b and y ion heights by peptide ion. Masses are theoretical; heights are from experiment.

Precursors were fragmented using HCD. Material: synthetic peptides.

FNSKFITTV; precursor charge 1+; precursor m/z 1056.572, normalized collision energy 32
624.3140(1.000) [b5]
737.3981(0.470) [b6]
477.2456(0.330) [b4]
262.1186(0.320) [b2]
349.1506(0.200) [b3]
838.4457(0.130) [b7]
939.4935(0.080) [b8]
708.4291(0.050) [y6]
795.4611(0.050) [y7]
320.1816(0.030) [y3]

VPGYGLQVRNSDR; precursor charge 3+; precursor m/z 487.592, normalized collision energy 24
632.8233(1.000) [y11^2]
681.3497(0.766) [y12^2]
604.3126(0.200) [y10^2]
522.7809(0.167) [y9^2]
175.1190(0.067) [y1]
197.1284(0.067) [b2]

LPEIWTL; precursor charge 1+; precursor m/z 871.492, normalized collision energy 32
340.1867(1.000) [b3]
453.2708(0.340) [b4]
211.1441(0.170) [b2]
639.3501(0.100) [b5]
740.3978(0.100) [b6]
758.4083(0.060) [y6]
233.1496(0.030) [y2]
419.2289(0.030) [y3]

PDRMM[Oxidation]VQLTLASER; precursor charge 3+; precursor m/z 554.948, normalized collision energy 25
437.6991(1.000) [b7^2]
676.3624(0.892) [y6]
462.2307(0.785) [y4]
575.3148(0.708) [y5]
789.4465(0.461) [y7]
494.2411(0.446) [b8^2]
544.7650(0.385) [b9^2]
373.6698(0.231) [b6^2]
391.1936(0.231) [y3]
746.3324(0.215) [b6]
917.5051(0.215) [y8]
874.3910(0.200) [b7]
324.1356(0.123) [b5^2]
601.3070(0.108) [b10^2]
647.2640(0.092) [b5]
338.6848(0.077) [y6^2]
987.4750(0.077) [b8]
175.1190(0.062) [y1]
288.1610(0.046) [y5^2]
395.2269(0.046) [y7^2]
783.3923(0.046) [y13^2]
459.2562(0.031) [y8^2]
636.8256(0.031) [b11^2]
725.8789(0.031) [y12^2]
1088.5227(0.031) [b9]
304.1616(0.015) [y2]

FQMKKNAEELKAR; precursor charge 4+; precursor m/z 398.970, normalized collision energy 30
439.9151(1.000) [y11^3]
374.2510(0.947) [y3]
246.1561(0.790) [y2]
244.1712(0.737) [y4^2]
529.8013(0.684) [y9^2]
487.3351(0.474) [y4]
593.8488(0.395) [y10^2]
616.3777(0.395) [y5]
465.7538(0.368) [y8^2]
276.1343(0.342) [b2]
175.1190(0.290) [y1]
408.7323(0.290) [y7^2]
396.2349(0.263) [y10^3]
482.6013(0.211) [y12^3]
745.4203(0.132) [y6]
308.6925(0.105) [y5^2]
373.2138(0.105) [y6^2]
816.4574(0.105) [y7]
930.5003(0.105) [y8]
187.6292(0.079) [y3^2]
407.2095(0.079) [b10^3]
553.7686(0.053) [b9^2]

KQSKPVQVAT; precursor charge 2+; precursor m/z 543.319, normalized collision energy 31
448.2716(1.000) [b8^2]
796.4676(0.913) [b7]
483.7902(0.848) [b9^2]
398.7374(0.739) [b7^2]
472.2878(0.696) [b4]
895.5359(0.631) [b8]
120.0655(0.587) [y1]
191.1026(0.544) [y2]
829.4778(0.500) [y8]
668.4090(0.478) [b6]
334.7081(0.413) [b6^2]
614.3508(0.370) [y6]
257.1608(0.283) [b2]
344.1928(0.283) [b3]
957.5364(0.239) [y9]

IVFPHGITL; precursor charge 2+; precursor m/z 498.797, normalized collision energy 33
540.3140(1.000) [y5]
784.4352(0.740) [y7]
213.1598(0.730) [b2]
637.3668(0.650) [y6]
233.1496(0.330) [y2]
651.3613(0.240) [b6]
132.1019(0.210) [y1]
883.5036(0.190) [y8]
764.4454(0.070) [b7]
865.4930(0.040) [b8]
326.1843(0.030) [b6^2]
360.2282(0.030) [b3]
392.7213(0.020) [y7^2]
403.2551(0.020) [y4]
594.3398(0.020) [b5]

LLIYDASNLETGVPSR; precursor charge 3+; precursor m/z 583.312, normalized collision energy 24
227.1754(1.000) [b2]
359.2037(1.000) [y3]
616.3413(0.620) [y6]
515.2936(0.430) [y5]
340.2595(0.240) [b3]
745.3839(0.240) [y7]
890.4618(0.160) [b8]
1003.5459(0.140) [b9]
458.2722(0.110) [y4]
761.3808(0.080) [y14^2]
565.7936(0.060) [y11^2]
858.4680(0.060) [y8]
503.3228(0.050) [b4]
618.3497(0.050) [b5]
689.3868(0.050) [b6]
704.8388(0.050) [y13^2]
175.1190(0.040) [y1]
308.6743(0.040) [y6^2]